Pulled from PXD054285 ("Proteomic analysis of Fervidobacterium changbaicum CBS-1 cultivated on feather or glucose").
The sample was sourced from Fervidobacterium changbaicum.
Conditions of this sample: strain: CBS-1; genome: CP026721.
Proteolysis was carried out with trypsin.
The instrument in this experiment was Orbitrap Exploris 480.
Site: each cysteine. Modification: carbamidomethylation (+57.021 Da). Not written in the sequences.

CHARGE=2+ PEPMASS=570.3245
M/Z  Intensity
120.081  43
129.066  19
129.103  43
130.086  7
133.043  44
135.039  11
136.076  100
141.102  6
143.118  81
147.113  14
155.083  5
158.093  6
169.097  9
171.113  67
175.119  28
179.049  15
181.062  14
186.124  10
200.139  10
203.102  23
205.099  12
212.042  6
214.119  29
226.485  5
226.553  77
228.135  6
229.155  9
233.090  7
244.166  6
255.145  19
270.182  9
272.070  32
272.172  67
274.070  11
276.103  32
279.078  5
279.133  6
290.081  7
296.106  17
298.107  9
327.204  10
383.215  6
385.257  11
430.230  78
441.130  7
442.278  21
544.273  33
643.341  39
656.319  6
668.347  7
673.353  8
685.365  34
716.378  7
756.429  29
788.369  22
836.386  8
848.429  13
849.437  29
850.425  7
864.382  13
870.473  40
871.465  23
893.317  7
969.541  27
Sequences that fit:
- AVVNLVNPGEK | very strong
Modified residues: none; Calculated monoisotopic mass: 1138.6346 Da; Precursor error: -0.2 ppm; Explained intensity: 34%; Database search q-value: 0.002; Protein: Alanine--glyoxylate aminotransferase family protein (CBS1_01050, A0ABX5QQ07); Protein positions: 70-80; Protein's organism: Fervidobacterium changbaicum; Specificity: one end was not made by the enzyme; Stretches of unproven order: A1-V2, P8-E10
Ions assigned: [(129.103, "y1-H2O"), (130.086, "y1-NH3"), (143.118, "a2"), (147.113, "y1"), (171.113, "b2"), (270.182, "b3"), (327.204, "internal-VNL"), (430.230, "y4"), (544.273, "y5"), (643.341, "y6"), (756.429, "y7"), (870.473, "y8"), (969.541, "y9")]